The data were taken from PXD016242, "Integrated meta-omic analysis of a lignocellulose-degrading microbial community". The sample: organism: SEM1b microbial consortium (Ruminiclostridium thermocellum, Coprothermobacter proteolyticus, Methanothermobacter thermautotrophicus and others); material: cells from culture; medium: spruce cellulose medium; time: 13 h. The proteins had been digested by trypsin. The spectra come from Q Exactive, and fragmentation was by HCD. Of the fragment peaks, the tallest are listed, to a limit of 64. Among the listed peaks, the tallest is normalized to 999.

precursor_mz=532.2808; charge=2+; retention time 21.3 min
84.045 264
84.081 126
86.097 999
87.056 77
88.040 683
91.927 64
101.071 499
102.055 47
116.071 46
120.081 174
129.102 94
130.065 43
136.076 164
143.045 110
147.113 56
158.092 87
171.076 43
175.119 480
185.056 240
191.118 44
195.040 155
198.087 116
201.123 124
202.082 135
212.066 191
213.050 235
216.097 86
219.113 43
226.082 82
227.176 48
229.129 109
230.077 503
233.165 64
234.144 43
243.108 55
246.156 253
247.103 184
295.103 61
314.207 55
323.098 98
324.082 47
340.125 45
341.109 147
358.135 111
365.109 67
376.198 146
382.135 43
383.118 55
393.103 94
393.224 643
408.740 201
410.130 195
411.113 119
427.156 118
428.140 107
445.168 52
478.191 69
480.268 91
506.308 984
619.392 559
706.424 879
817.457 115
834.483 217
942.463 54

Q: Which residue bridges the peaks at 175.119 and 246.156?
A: The peaks are 71.037 apart, matching alanine (A) with residue mass 71.037.

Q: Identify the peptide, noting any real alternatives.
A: DNQSIIFAR (secure)

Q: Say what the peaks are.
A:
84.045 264 Imm-Q-NH3
84.081 126 unassigned
86.097 999 Imm-L/I
87.056 77 Imm-N
88.040 683 a1+
91.927 64 unassigned
101.071 499 Imm-Q
102.055 47 unassigned
116.071 46 unassigned
120.081 174 Imm-F
129.102 94 unassigned
130.065 43 unassigned
136.076 164 unassigned
143.045 110 unassigned
147.113 56 unassigned
158.092 87 y1-NH3+
171.076 43 unassigned
175.119 480 y1+
185.056 240 unassigned
191.118 44 internal-FA-CO
195.040 155 unassigned
198.087 116 internal-QS-H2O
201.123 124 internal-SI
202.082 135 a2+
212.066 191 b2-H2O+
213.050 235 b2-NH3+
216.097 86 internal-QS
219.113 43 internal-FA
226.082 82 unassigned
227.176 48 internal-II
229.129 109 y2-NH3+
230.077 503 b2+
233.165 64 unassigned
234.144 43 unassigned
243.108 55 internal-NQ
246.156 253 y2+
247.103 184 unassigned
295.103 61 unassigned
314.207 55 internal-SII
323.098 98 unassigned
324.082 47 unassigned
340.125 45 b3-H2O+
341.109 147 b3-NH3+
358.135 111 b3+
365.109 67 unassigned
376.198 146 y3-NH3+
382.135 43 unassigned
383.118 55 unassigned
393.103 94 unassigned
393.224 643 y3+
408.740 201 y7-H2O++
410.130 195 unassigned
411.113 119 unassigned
427.156 118 b4-H2O+
428.140 107 b4-NH3+
445.168 52 b4+
478.191 69 unassigned
480.268 91 unassigned
506.308 984 y4+
619.392 559 y5+
706.424 879 y6+
817.457 115 y7-NH3+
834.483 217 y7+
942.463 54 unassigned

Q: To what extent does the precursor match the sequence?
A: The calculated m/z comes out at 532.2802, for an error of +1.2 ppm.

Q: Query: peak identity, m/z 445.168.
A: The peak at m/z 445.168 comes from b4+, that is, the first 4 residues (DNQS), charge 1+.